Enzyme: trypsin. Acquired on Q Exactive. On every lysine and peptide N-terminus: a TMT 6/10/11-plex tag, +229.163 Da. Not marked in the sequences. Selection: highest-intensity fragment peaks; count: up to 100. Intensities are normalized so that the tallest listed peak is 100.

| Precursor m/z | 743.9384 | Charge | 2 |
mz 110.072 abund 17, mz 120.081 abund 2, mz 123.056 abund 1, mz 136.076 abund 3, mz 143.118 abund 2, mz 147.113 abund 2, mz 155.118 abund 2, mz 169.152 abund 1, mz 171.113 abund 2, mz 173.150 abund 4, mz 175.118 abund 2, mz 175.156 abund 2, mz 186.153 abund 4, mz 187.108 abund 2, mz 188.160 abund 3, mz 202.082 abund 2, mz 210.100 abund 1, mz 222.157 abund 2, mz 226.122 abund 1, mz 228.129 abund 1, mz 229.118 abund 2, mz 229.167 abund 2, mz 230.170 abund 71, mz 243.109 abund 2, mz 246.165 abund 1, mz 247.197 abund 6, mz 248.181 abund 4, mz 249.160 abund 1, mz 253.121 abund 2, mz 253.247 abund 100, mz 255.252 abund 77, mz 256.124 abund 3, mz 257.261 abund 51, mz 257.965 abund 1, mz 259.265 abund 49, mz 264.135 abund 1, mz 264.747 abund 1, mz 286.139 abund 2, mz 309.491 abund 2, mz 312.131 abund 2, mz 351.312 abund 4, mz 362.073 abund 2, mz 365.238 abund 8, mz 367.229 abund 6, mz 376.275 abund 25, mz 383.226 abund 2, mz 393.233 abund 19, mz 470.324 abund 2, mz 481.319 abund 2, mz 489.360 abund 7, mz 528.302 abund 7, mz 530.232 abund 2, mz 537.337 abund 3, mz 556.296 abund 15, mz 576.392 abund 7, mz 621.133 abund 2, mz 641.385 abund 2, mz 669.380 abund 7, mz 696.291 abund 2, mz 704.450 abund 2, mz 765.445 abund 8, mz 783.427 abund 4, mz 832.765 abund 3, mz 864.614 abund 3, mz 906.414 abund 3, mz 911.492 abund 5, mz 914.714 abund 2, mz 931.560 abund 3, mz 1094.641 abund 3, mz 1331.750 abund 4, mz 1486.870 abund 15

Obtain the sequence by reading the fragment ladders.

Precursor m/z 743.9384, charge 2+, neutral mass 1485.862 Da.

y series, C-terminal residue first, counted from water plus a proton (19.018):
y1 376.275: +357.257 = K(+229.16)
y2 489.360: +113.085 = L/I
y3 576.392: +87.032 = S
y4 704.450: +128.058 = Q
y 1094.641: +390.191 = a gap, not read here
Step from the last y ion to MH+: 392.23 = Y with the terminal +229.16

We read the b series from the N-terminus, starting from a proton (1.007):
b1 393.233: +392.226 = Y with the terminal +229.16
b2 556.296: +163.063 = Y
b3 669.380: +113.084 = L/I
b4 783.427: +114.047 = N

The peptide matched here is YYINQSLK; its mass is calculated as 1485.860 Da. Telling L from I takes more than these masses.

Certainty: 99%
Fragment ions: imm. Y 136.076, intact tag 230.170, a(1) 365.238, y(1) 376.275, b(1) 393.233, y(2) 489.360, a(2) 528.302, b(2) 556.296, y(3) 576.392, a(3) 641.385, b(3) 669.380, y(4) 704.450, b(4) 783.427, y(7) 1094.641, parent 1486.870